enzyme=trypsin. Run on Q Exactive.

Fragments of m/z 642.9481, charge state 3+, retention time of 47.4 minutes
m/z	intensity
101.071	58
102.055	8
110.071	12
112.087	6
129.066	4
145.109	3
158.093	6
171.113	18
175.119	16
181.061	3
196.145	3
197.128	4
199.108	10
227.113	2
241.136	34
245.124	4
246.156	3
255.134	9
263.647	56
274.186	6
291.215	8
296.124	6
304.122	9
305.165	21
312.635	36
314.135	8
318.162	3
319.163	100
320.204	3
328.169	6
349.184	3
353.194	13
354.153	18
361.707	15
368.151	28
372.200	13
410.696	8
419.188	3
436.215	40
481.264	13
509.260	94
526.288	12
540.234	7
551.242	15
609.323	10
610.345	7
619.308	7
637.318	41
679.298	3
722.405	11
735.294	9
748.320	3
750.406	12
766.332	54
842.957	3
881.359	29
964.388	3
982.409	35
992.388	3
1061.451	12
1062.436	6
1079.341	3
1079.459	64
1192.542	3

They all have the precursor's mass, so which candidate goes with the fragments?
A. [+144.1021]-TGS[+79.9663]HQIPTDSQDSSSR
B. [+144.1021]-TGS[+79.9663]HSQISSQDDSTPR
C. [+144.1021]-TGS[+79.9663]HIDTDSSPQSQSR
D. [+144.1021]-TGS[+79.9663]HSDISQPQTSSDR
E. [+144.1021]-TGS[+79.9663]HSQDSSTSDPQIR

Answer: A ([+144.1021]-TGS[+79.9663]HQIPTDSQDSSSR).

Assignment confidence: 90%
Competing matches: [+144.1021]-T[+79.9663]GSHQIPTDSQDSSSR (prob. 10%)
Fragment matches (best match): imm(Q) at 101.07, imm(H) at 110.07, imm(R-17) at 112.09, intact tag at 145.11, y1-17 at 158.09, internal-PT-28 at 171.11, y1 at 175.12, internal-PT at 199.11, y2-17 at 245.12, b1 at 246.16, b4-98^2 at 255.13, internal-PTD-18 at 296.12, b4^2 at 304.12, internal-PTD at 314.14, b5-98^2 at 319.16, y3 at 349.18, b5^2 at 368.15, b3-98 at 372.20, y4-17 at 419.19, y4 at 436.22, b4-98 at 509.26, y10^2 at 540.23, y5 at 551.24, b5-98 at 637.32, y6 at 679.30, b5 at 735.29, y7-18 at 748.32, b6-98 at 750.41, y7 at 766.33, y8 at 881.36, y9-18 at 964.39, y9 at 982.41, y10-18 at 1061.45, y10-17 at 1062.44, y10 at 1079.46, y11 at 1192.54